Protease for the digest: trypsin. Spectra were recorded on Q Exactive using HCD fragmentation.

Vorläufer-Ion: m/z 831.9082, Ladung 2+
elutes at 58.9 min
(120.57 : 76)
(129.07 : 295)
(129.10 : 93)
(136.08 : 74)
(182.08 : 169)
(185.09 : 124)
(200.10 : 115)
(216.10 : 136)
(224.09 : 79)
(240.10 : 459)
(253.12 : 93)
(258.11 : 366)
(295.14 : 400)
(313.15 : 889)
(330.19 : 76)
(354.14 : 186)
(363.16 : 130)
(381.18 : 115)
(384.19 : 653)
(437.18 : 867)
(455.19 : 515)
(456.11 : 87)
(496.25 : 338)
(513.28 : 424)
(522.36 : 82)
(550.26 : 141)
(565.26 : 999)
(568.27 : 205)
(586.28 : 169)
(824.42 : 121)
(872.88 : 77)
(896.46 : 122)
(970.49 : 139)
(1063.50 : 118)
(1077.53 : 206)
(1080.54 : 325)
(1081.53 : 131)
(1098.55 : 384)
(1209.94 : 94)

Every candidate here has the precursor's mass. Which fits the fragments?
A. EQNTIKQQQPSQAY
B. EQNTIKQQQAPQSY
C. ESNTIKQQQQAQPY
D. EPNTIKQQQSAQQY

The answer is A. For the b and y ions, the match counts are 9 for A, 7 for B, 1 for C and 1 for D.

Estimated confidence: 99%
Identified fragments: imm(Y) 136.08, y1 182.08, int PS 185.09, int QA 200.10, int NT 216.10, b2-H2O 240.10, y2 253.12, b2 258.11, int QPS-H2O 295.14, int QPS 313.15, b3-H2O 354.14, y3-H2O 363.16, y3 381.18, int PSQA 384.19, b4-H2O 455.19, int KQQQ 513.28, y5 565.26, b5-H2O 568.27, b5 586.28, b7-H2O 824.42, b8 970.49, y9 1077.53, b9-H2O 1080.54, b9-NH3 1081.53, b9 1098.55